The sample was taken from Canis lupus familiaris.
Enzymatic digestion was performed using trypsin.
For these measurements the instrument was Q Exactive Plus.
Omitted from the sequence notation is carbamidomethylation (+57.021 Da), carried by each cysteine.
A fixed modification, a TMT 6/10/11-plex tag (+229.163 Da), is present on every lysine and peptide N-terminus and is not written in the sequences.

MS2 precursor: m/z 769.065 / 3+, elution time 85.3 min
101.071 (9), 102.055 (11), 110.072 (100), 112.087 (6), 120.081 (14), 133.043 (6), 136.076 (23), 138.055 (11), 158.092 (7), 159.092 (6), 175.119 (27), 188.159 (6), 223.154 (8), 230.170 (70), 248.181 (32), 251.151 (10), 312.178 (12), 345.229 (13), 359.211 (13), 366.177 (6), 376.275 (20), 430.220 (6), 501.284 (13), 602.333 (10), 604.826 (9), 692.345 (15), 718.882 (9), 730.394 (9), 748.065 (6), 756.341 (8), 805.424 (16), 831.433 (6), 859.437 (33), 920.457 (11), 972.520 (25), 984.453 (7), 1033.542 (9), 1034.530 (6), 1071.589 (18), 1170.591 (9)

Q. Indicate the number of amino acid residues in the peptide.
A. 18 residues long.

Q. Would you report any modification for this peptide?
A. Yes, the following: oxidation on M15.

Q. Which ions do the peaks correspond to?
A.
y1+ +R 175.119
y2+ +H 312.178
y6+ 756.341
y8+ +DL 984.453
b3+ +DGV 501.284
b4+ +T 602.333
b5+ +Q 730.394
b6+ +E 859.437
b7+ +L 972.520
b8+ +V 1071.589
b9++ +H 604.826
b11++ +LD 718.882
y1-NH3+ 158.092
y6-CH4SO+ 692.345
y8-CH4SO+ 920.457
y9-CH4SO+ 1033.542
internal HL-CO 223.154
internal HL 251.151
internal HLD 366.177
immonium Q 101.071
immonium E 102.055
immonium H 110.072
immonium R-NH3 112.087
intact tag 230.170

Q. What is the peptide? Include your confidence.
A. DGVTQELVHLDLPAM[+15.9949]EHR
Reliability: 0.99

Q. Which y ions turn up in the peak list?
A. y1, y2, y6 and y8.